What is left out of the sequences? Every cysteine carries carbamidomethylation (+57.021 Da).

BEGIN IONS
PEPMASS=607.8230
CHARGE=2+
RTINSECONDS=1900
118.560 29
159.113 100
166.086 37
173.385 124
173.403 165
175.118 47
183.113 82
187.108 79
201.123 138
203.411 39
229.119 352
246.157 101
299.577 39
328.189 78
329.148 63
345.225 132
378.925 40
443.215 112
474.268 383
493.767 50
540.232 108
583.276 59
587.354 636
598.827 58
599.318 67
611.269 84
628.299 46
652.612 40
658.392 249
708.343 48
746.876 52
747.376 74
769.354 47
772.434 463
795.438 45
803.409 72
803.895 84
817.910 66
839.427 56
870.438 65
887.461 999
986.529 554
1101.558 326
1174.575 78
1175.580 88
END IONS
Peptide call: LN[+0.9840]VDNALQ[+0.9840]VAR
Confidence: 0.99
Alternatives: n/a
Elemental formula: C51H87N15O19
Theoretical neutral mass: 1213.6303 Da
Precursor error: +1.0 ppm
Bonds covered: 10 of 10
Species: Ferrimicrobium acidiphilum
Measured neutral mass: 1213.631 Da
Stretches of unproven order: none
Peaks accounted for:
ion	m/z
y8	887.461
y5	587.354
y9	986.529
y7	772.434
y4	474.268
b2	229.119
y10	1101.558
y6	658.392
a2	201.123
y3	345.225
b4	443.215
b5-NH3	540.232
y2	246.157
b6-NH3	611.269
b3	328.189
VDN internal	329.148
y9++	493.767
y1	175.118
b6	628.299

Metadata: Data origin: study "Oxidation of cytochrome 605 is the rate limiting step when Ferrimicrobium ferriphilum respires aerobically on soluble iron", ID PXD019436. organism=Ferrimicrobium acidiphilum DSM 19497. The sample: run type: fraction series; strain: DSM 19497; material: cells; fraction: basic reverse phase fraction 06. The peptides come from proteins digested with trypsin. The mass spectrometer used was Orbitrap Fusion, with HCD as the fragmentation method.